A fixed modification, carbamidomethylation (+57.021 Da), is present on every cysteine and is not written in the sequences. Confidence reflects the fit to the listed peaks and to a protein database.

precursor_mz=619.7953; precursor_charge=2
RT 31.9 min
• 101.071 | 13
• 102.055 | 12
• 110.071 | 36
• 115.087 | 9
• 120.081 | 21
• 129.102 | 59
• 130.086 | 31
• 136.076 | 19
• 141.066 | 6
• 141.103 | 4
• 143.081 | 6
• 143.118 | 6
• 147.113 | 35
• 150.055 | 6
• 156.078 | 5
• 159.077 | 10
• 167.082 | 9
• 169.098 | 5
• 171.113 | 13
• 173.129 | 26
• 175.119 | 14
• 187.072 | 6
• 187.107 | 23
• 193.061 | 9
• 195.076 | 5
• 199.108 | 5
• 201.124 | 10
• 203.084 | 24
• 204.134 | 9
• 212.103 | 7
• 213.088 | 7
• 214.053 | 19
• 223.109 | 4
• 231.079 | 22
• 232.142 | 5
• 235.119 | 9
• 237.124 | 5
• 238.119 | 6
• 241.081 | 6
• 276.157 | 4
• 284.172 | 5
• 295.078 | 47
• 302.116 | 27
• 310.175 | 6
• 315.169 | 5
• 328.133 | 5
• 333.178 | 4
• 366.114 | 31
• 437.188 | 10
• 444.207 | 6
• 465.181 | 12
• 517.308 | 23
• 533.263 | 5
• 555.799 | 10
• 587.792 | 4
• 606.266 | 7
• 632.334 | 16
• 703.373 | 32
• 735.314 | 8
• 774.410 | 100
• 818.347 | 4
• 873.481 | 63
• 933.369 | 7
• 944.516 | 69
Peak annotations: 774.410 y7; 944.516 y9; 873.481 y8; 295.078 b2; 703.373 y6; 366.114 b3; 302.116 b3-CH4SO; 517.308 y4; 231.079 b2-CH4SO; 632.334 y5; 175.119 y1; 101.071 imm(Q); 465.181 b4; 437.188 a4
Potential peptides:
- M[+15.9949]M[+15.9949]AVAADTLQR (near certain, 99%)
Mods: oxidation on M1 and oxidation on M2
Formula: C49H87N15O18S2
Precursor mass error: -2.8 ppm
Share of listed intensity explained: 46%
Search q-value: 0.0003
Neutral mass: 1237.576 Da
Stretches of unproven order: T8-Q10

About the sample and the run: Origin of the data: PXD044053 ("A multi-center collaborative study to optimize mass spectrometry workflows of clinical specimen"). The sample was sourced from Homo sapiens. Enzyme used for proteolysis: trypsin. Precursors were fragmented using HCD.